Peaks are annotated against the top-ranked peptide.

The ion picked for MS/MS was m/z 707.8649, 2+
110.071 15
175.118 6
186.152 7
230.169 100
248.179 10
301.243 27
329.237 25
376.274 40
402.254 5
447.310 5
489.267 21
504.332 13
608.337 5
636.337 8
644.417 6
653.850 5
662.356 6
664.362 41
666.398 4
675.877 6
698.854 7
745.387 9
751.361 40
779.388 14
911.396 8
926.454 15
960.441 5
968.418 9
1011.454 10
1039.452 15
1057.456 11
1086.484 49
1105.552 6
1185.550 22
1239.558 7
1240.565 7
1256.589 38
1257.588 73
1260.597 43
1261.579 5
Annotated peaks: y1 (376.274), y2 (447.310), y3 (504.332), y4 (664.362), y5 (779.388), y6 (926.454), y7 (1086.484), b1 (329.237), b2 (489.267), b3 (636.337), b4 (751.361), b5 (911.396), b6 (968.418), b7 (1039.452), a1 (301.243), a3 (608.337), a7 (1011.454), precursor-H2O^2 (698.854), tag ion (230.169)
Interpretation: (+229.16)-VC(+57.02)FDC(+57.02)GAK(+229.16)
Reliability: near certain, 99%
Next best: -
Elemental formula: C55[13C]8H101N13[15N]2O17S2
Theoretical neutral mass: 1413.7150 Da
Intensity explained: 61%
Bond coverage: 7 of 7
Protein: ADP-ribosylation factor GTPase-activating protein 3 (ARFGAP3, A0ABI7Y6S8)
Position in protein: 24-31
Residues the ladder does not order: none

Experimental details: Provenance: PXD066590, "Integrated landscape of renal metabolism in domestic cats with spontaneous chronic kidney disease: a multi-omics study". The specimen is from Felis catus. Protease used: trypsin. The mass spectrometer was Orbitrap Fusion Lumos.